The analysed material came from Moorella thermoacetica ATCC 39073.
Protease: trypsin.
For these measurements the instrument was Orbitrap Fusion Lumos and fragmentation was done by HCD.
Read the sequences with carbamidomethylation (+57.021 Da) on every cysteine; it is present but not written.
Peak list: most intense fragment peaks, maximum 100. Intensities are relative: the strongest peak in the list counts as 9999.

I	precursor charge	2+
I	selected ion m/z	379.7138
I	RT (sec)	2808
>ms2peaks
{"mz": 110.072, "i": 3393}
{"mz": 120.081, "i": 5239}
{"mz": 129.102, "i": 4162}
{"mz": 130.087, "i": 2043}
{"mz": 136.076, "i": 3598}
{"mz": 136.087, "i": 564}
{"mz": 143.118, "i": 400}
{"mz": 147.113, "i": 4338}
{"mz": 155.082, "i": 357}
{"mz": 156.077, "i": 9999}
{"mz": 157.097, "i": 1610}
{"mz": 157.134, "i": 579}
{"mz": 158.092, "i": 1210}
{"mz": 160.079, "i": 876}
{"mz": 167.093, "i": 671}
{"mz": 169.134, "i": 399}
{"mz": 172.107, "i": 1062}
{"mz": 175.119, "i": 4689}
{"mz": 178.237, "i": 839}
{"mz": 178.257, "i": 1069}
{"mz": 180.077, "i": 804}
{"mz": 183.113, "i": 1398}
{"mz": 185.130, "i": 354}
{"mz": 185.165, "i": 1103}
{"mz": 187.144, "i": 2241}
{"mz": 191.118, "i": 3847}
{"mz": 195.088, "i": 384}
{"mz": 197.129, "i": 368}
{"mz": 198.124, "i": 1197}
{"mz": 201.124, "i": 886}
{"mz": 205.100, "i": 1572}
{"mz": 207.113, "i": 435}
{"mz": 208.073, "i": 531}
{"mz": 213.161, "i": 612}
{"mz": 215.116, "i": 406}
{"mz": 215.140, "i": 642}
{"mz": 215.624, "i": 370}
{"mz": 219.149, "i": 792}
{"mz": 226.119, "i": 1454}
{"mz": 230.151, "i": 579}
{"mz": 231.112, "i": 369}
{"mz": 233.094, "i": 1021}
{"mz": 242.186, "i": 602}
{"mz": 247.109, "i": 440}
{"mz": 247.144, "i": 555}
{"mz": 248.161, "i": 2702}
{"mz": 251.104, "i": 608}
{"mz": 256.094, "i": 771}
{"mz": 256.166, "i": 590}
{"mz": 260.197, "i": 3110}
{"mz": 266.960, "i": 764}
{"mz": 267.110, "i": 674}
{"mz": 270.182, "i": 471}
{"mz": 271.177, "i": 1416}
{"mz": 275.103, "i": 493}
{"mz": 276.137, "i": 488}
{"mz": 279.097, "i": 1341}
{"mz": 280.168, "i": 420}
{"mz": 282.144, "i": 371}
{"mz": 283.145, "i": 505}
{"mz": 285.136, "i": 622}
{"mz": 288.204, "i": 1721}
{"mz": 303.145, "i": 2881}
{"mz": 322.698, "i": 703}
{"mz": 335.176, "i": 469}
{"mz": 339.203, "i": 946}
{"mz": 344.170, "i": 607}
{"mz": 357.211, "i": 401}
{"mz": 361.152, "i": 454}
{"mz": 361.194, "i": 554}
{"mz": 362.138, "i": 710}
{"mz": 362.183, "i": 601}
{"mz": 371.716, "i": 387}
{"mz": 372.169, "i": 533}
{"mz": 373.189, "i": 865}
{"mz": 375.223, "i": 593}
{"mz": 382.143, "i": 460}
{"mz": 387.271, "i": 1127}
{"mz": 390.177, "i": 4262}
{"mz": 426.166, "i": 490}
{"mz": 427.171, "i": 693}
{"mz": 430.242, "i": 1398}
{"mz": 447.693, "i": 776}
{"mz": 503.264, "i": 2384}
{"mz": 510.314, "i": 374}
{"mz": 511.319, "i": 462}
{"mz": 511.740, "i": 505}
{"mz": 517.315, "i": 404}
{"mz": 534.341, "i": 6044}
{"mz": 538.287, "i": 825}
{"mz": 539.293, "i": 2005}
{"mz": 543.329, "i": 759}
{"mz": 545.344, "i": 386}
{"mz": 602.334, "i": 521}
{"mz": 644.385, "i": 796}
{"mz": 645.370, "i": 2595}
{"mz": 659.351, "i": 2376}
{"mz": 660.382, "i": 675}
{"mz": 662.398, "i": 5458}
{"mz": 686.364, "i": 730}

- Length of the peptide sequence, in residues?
  7 residues in total.

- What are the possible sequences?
  VGVISFH [99%]

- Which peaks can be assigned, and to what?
  156.077 -> y1 | 303.145 -> y2 | 390.177 -> y3 | 503.264 -> y4 | 602.334 -> y5 | 659.351 -> y6 | 157.097 -> b2 | 256.166 -> b3 | 285.136 -> y2-H2O | 372.169 -> y3-H2O | 129.102 -> a2 | 270.182 -> GVI internal | 357.211 -> GVIS internal | 110.072 -> imm(H) | 120.081 -> imm(F)

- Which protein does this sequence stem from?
  Ribosomal RNA small subunit methyltransferase H (rsmH, Q2RK87), residues 238 to 244; the same sequence is also encoded elsewhere (other genes: 1).

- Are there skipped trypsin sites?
  It has none.